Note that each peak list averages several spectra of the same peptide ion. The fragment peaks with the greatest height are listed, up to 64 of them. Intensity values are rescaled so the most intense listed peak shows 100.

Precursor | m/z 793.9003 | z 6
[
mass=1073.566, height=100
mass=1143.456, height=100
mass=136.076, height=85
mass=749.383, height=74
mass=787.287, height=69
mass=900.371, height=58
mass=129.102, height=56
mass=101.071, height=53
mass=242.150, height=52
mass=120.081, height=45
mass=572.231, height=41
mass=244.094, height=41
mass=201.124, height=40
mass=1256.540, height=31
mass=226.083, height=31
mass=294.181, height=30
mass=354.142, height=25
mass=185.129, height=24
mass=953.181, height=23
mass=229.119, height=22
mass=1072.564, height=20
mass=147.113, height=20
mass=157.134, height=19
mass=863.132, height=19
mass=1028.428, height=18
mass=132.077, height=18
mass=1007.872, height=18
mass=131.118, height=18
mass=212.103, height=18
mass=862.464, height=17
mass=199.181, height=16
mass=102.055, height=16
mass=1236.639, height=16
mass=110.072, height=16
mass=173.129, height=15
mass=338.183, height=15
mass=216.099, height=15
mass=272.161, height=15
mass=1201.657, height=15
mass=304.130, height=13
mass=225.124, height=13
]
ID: TVHC(+57.02)C(+57.02)ELQDILQNQYSALITNIGKGDHTTFVKPNIPATGEFK
Assignment confidence: probable
Not ruled out: none in contention
Modified residues: carbamidomethylation on C4 and carbamidomethylation on C5
Monoisotopic mass: 4757.3582 Da
Cleavages seen: 15 of 41
Residues the ladder does not order: T1-V2, C4-E6, L11-I19, T20-I22, G23-V31, P33-N34, P36-E40
Explained peaks:
101.071: imm(Q)
102.055: imm(E)
110.072: imm(H)
120.081: imm(F)
129.102: y1-H2O
136.076: imm(Y)
147.113: y1
157.134: int. AL-CO
173.129: a2
185.129: int. AL
201.124: b2
212.103: int. PN
216.099: int. TN
229.119: int. DI
242.150: int. LQ
244.094: int. QD
272.161: int. SAL
294.181: y2
338.183: b3
354.142: int. DHT
572.231: b9^2+
749.383: y7
787.287: b6
862.464: y8
900.371: b7
1028.428: b8
1072.564: y20^2+
1073.566: y10
1143.456: b9
1201.657: y11
1236.639: y23^2+
1256.540: b10

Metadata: The sample was prepared from Escherichia coli. Note that fragmentation was by HCD.